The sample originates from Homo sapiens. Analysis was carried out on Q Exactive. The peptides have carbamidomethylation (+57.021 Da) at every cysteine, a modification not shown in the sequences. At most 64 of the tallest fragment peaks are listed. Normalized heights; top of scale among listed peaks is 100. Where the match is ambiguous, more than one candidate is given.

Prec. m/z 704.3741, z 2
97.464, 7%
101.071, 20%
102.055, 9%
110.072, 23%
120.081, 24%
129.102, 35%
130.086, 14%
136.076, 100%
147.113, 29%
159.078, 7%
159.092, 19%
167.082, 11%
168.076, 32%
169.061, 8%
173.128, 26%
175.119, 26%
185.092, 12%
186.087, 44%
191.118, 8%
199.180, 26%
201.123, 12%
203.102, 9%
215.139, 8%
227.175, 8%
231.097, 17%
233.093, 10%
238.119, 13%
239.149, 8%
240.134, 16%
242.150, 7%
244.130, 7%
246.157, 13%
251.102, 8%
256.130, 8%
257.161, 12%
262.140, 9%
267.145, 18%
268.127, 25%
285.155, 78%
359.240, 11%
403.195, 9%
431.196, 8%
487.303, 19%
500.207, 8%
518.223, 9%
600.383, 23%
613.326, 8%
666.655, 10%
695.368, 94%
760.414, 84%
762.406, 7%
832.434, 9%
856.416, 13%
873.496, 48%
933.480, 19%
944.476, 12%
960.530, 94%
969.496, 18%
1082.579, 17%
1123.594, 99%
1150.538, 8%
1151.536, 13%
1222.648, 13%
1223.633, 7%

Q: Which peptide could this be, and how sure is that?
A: QGVYSICLQLAR 0.99

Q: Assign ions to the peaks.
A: 175.119: y1; 246.157: y2; 359.240: y3; 487.303: y4; 600.383: y5; 760.414: y6; 873.496: y7; 960.530: y8; 1123.594: y9; 186.087: b2; 285.155: b3; 168.076: b2-H2O; 169.061: b2-NH3; 267.145: b3-H2O; 268.127: b3-NH3; 431.196: b4-NH3; 518.223: b5-NH3; 101.071: a1; 257.161: a3; 695.368: p-H2O++; 173.128: internal SI-CO; 201.123: internal SI; 233.093: internal YS-H2O; 242.150: internal LQ; 251.102: internal YS; 136.076: imm(Y)

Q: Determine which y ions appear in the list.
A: y1, y2, y3, y4, y5, y6, y7, y8 and y9.

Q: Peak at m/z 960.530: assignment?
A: For m/z 960.530, the assignment is y8: the last 8 residues (SICLQLAR), charge 1+.

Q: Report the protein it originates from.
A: Ubiquitin carboxyl-terminal hydrolase 24 (USP24, Q9UPU5), residues 1233 to 1244.

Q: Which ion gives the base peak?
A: m/z 136.076 is assigned as imm(Y), that is, the immonium ion of tyrosine.